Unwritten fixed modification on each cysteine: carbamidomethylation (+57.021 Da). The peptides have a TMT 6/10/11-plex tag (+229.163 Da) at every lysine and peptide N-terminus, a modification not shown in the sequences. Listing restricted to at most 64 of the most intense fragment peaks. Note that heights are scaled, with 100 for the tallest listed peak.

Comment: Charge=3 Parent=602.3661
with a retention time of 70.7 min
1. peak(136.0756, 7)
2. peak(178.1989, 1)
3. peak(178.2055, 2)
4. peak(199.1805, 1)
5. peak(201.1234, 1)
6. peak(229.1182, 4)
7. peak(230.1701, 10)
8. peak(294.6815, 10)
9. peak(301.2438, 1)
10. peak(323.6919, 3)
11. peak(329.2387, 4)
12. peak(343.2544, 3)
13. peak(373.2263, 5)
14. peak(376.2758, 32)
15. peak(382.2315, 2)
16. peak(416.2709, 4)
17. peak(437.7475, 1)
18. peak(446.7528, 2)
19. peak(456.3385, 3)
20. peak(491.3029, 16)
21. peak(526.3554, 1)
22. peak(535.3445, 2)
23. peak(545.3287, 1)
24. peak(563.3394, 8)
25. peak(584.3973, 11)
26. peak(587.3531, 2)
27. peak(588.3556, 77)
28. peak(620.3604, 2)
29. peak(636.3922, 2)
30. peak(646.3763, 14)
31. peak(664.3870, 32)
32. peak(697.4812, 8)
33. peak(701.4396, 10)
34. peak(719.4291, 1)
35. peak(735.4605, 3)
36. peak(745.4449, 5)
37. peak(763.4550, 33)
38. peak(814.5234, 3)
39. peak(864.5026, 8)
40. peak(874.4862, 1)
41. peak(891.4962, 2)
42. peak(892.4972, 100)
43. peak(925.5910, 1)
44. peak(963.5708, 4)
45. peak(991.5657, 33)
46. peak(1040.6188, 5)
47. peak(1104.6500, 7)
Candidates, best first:
* VSFTVEVLLPDK | 99%
Modified residues: only the fixed ones
Mass error: +0.7 ppm
Intensity explained: 87%
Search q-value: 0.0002
From protein: SEC14-like protein 2 (Sec14l2, Q99J08)
Organism: Mus musculus
Ion assignments: b6 (892.4972), y3 (588.3556), b7 (991.5657), b5 (763.4550), y1 (376.2758), b4 (664.3870), y2 (491.3029), b4-H2O (646.3763), intact tag (230.1701), y3++ (294.6815), y4 (701.4396), b3 (563.3394), a6 (864.5026), b8 (1104.6500), b5-H2O (745.4449), a7 (963.5708), b1 (329.2387), int(VE) (229.1182), b2 (416.2709), a5 (735.4605), y5 (814.5234), a4 (636.3922), a3 (535.3445), a1 (301.2438), int(TV) (201.1234), b6-H2O (874.4862), b3-H2O (545.3287)

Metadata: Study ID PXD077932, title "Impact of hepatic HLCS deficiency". Sample origin: Mus musculus. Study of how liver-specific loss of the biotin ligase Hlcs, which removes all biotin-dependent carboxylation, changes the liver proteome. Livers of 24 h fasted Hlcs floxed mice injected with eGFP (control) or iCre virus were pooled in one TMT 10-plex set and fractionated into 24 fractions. Sample conditions: run type: fraction series; material: liver; genotype: Hlcs floxed; time: 24 h fasted; tmt mix: eGFP-injected control and iCre-injected Hlcs liver knockout; fraction: 11. Digest: trypsin. The instrument was Orbitrap Fusion Lumos, and the fragmentation method was HCD.